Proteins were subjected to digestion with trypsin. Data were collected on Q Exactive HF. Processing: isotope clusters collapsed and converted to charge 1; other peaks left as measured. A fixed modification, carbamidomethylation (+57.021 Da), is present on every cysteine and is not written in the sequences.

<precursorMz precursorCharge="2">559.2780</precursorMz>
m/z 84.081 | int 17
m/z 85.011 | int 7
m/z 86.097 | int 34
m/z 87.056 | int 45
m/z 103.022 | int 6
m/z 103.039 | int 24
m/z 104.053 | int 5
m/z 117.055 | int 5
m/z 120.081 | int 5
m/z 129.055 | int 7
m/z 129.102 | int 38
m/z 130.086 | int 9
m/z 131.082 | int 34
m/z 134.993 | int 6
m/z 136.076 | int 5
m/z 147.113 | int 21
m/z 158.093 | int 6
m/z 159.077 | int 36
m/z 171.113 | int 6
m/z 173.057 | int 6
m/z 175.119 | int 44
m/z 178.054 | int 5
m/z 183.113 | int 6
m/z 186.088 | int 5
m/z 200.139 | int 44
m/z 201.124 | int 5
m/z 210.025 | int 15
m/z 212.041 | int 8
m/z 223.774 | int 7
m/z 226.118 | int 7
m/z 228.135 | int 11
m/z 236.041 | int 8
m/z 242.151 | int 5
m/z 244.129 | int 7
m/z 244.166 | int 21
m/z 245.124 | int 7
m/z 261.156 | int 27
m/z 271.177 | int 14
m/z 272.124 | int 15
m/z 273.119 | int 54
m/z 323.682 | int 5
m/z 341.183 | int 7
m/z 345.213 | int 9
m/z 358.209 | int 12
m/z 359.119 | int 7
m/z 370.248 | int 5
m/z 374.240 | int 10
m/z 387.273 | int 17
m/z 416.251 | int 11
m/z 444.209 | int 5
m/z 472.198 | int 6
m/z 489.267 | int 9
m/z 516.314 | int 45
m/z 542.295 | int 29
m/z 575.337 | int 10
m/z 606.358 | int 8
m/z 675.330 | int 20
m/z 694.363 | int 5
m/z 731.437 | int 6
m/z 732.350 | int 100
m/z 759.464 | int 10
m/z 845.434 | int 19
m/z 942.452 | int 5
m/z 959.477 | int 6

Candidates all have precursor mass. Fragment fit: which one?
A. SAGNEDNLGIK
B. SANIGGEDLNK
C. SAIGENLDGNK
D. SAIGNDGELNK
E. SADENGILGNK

The answer is SANIGGEDLNK, option B. Ion matches (b and y): 3 for A, 10 for B, 4 for C, 6 for D and 5 for E.

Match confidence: 99%
Identified fragments: 84.08: Imm-K-NH3, 86.10: Imm-L/I, 87.06: Imm-N, 129.10: y1-H2O, 130.09: y1-NH3, 131.08: a2, 147.11: y1, 159.08: b2, 228.14: internal IGG, 244.13: y2-NH3, 245.12: a3, 261.16: y2, 273.12: b3, 359.12: internal GGED, 374.24: y3, 489.27: y4, 675.33: y6, 732.35: y7, 845.43: y8, 942.45: y9-NH3, 959.48: y9